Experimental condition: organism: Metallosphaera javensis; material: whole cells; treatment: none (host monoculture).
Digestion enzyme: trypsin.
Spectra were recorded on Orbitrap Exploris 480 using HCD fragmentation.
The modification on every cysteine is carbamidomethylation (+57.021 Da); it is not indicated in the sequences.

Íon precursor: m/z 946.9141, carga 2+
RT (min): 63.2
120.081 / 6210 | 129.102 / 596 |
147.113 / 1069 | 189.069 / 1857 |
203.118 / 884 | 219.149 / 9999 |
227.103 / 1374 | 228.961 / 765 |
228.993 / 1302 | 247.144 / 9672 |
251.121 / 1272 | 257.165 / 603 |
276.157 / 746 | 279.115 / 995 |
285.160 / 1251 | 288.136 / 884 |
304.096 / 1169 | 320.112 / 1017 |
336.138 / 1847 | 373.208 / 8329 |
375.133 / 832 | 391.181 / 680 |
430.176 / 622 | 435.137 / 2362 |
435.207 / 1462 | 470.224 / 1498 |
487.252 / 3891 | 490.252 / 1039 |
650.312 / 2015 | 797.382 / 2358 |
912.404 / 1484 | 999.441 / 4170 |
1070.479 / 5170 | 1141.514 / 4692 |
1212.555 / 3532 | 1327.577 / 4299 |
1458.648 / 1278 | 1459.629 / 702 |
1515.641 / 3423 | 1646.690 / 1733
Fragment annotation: Imm-F 120.081 | y1-H2O 129.102 | y1 147.113 | int(MG) 189.069 | a2 219.149 | int(PE) 227.103 | b2 247.144 | int(FM-CO) 251.121 | y2 276.157 | int(FM) 279.115 | int(GMD) 304.096 | int(MGM) 320.112 | int(FMG) 336.138 | y3 373.208 | int(GMDA) 375.133 | int(MGMD) 435.137 | b4 435.207 | y4-NH3 470.224 | y4 487.252 | y5 650.312 | y6 797.382 | y7 912.404 | y8 999.441 | y9 1070.479 | y10 1141.514 | y11 1212.555 | y12 1327.577 | y14 1515.641 | y15 1646.690
Candidate sequences:
- VFMGMDAAASDFYNPEK	very high, 99%
Modifications: none
Intensity explained: 90%
Bond coverage: 15 of 16
Measured neutral mass: 1891.814 Da